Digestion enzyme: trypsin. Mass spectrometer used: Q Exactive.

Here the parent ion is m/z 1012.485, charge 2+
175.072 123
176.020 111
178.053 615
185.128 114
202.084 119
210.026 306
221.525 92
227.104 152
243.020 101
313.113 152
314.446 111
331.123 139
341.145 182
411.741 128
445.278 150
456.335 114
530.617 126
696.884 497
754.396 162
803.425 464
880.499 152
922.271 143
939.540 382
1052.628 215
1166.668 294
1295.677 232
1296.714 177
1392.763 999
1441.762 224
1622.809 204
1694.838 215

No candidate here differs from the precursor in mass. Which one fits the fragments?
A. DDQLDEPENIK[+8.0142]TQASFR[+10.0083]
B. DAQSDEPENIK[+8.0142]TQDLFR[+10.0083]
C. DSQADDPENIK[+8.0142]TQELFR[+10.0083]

Answer: C
Matched b and y fragment ions: 1 for A, 4 for B and 11 for C.

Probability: 0.99
Annotated peaks: 175.07 a2, 185.13 y1, 227.10 internal PE, 313.11 b3-H2O, 331.12 b3, 341.15 internal PEN, 445.28 y3, 696.88 y11++, 754.40 y12++, 803.43 y6, 939.54 y7, 1052.63 y8, 1166.67 y9, 1392.76 y11, 1622.81 y13